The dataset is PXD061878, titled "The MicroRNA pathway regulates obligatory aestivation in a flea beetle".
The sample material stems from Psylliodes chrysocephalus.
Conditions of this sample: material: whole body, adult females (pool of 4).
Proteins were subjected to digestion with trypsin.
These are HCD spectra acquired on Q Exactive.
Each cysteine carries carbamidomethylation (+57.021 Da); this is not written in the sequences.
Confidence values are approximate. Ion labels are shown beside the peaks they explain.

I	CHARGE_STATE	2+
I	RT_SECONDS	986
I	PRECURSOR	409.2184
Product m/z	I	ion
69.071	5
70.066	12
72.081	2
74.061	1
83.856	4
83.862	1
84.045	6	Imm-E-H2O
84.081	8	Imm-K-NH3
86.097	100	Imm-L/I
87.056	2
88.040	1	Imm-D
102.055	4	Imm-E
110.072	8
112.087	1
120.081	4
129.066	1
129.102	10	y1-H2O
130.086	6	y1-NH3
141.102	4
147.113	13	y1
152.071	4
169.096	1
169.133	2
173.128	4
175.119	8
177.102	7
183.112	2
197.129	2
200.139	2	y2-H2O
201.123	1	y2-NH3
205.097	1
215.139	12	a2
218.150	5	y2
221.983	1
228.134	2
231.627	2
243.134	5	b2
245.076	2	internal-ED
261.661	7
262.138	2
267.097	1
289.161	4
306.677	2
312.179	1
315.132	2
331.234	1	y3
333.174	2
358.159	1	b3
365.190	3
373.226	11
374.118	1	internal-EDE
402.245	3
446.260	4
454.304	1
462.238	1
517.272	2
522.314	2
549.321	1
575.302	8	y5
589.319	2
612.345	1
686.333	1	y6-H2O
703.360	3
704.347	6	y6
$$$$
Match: IEDEIAK (prob. 0.99)
Monoisotopic mass: 816.4229 Da
Mass error: -0.8 ppm
Intensity explained: 58%
Backbone bonds with an ion: 6 of 6
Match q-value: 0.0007
Protein: Myosin heavy chain, muscle (PSYICH_LOCUS1747, A0A9P0CBR1)
Protein positions: 842-848
Precursor neutral mass: 816.422 Da
Order not fixed by the main ion series: none